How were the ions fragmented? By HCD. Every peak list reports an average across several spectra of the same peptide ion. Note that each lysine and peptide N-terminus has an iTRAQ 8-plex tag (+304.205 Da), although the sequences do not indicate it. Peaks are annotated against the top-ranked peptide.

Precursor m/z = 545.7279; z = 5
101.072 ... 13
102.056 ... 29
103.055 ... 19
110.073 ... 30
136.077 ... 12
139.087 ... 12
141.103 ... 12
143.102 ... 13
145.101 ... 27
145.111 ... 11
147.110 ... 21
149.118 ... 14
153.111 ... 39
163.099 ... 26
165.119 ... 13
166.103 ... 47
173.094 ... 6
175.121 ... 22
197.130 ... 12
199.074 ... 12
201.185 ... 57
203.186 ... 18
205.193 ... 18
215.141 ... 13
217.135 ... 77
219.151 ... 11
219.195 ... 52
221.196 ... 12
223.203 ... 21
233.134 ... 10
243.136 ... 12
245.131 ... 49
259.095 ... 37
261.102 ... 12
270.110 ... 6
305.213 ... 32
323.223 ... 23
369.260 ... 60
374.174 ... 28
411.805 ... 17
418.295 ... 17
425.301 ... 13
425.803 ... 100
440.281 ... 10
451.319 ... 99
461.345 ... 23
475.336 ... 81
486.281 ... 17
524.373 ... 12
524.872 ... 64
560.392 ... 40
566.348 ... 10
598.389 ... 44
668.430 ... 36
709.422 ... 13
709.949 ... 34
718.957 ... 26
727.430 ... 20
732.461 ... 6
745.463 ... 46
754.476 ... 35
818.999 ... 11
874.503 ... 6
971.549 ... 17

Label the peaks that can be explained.
y1+: 451.319
y2+: 598.389
y3+: 727.430
y4+: 874.503
y5+: 971.549
y5++: 486.281
b1++: 369.260
b2++: 425.803
b3++: 475.336
b4++: 524.872
b5++: 560.392
b7++: 668.430
b8++: 718.957
b9++: 754.476
y3-H2O+: 709.422
b8-H2O++: 709.949
b9-H2O++: 745.463
b10-H2O++: 818.999
int(AT-CO): 145.101
int(AT): 173.094
int(VP): 197.130
int(PF-CO): 217.135
int(PF): 245.131
int(PFE): 374.174
Imm-E: 102.056
cleaved tag: 305.213

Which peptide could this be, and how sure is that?
KLVVATDTAFVPFEFK
Probability: 99%

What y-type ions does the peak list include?
y1, y2, y3, y4 and y5.

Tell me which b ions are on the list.
b1, b2, b3, b4, b5, b7, b8 and b9.

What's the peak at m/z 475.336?
It is b3++ at m/z 475.336: the first 3 residues (KLV), charge 2+.

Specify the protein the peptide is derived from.
Glutamine-binding periplasmic protein (glnH, P0AEQ3), residues 26 to 41.